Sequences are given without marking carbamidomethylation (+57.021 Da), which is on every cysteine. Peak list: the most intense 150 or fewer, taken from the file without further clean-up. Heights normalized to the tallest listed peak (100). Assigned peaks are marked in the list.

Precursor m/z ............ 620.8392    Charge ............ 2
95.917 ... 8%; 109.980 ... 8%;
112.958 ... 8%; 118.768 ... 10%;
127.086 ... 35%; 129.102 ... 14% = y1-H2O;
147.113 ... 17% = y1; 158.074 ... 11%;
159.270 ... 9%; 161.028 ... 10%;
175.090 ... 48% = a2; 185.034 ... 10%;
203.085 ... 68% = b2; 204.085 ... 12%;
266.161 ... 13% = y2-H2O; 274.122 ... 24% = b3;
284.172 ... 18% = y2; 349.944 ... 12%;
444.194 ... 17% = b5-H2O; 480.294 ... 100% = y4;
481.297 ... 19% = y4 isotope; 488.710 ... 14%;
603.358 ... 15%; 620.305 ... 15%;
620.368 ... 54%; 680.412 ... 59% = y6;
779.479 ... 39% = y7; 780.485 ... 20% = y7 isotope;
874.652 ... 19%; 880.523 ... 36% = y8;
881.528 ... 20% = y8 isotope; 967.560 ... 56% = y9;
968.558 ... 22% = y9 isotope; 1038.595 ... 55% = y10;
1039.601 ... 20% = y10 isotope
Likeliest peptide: AMASTVSIPVHK (50%); AMASTVSLPVHK (50%)
The sequence fits with Ile and with Leu.

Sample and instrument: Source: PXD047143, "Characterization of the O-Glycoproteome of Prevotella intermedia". Sample from Prevotella intermedia ATCC 25611 = DSM 20706. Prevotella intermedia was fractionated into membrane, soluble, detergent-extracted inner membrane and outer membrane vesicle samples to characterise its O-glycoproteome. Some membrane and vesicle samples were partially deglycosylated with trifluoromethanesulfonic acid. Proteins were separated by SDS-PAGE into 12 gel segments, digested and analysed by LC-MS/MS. Sample conditions: strain: ATCC 25611. Proteins were proteolysed with trypsin. Spectrometer: Orbitrap Fusion Lumos.